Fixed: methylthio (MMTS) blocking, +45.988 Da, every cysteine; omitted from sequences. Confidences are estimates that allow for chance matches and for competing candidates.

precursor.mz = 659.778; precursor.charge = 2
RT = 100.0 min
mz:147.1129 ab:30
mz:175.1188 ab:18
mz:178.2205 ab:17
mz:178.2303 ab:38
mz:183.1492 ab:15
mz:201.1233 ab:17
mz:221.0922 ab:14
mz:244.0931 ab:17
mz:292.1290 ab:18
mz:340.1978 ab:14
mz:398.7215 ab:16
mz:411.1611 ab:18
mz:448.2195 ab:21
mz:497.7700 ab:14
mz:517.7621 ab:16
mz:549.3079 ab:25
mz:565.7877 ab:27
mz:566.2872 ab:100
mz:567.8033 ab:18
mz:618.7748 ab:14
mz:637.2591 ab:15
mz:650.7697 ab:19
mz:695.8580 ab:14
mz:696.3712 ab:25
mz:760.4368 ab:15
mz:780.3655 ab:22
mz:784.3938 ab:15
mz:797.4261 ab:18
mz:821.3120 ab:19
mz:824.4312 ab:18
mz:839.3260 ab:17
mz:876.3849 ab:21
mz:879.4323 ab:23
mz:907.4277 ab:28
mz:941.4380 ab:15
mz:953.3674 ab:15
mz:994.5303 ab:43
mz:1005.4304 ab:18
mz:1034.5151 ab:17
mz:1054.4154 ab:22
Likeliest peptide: QDCETFGM(+15.99)VVK (prob. 99%)
Modifications: oxidation on M8
Molecular formula: C54H87N13O19S3
Theoretical neutral mass: 1317.5403 Da
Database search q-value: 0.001
Observed mass: 1317.541 Da
Assigned peaks:
- 147.1129: y1
- 244.0931: b2
- 549.3079: y5
- 650.7697: precursor-H2O++
- 696.3712: y6
- 797.4261: y7

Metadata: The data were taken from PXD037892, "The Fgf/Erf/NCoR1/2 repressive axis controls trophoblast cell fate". Sample from Mus musculus. The sample: strain: TSGFP trophoblast stem cell line; material: trophoblast stem cells; genotype: Tbl1x-3xFlag overexpression; treatment: PD0325901; dose: 3 µM; extract: anti-FLAG co-immunoprecipitation of nuclear extract, on-bead digest; method: Orbitrap Fusion Lumos. The peptides result from digestion with trypsin. Frag. method: HCD.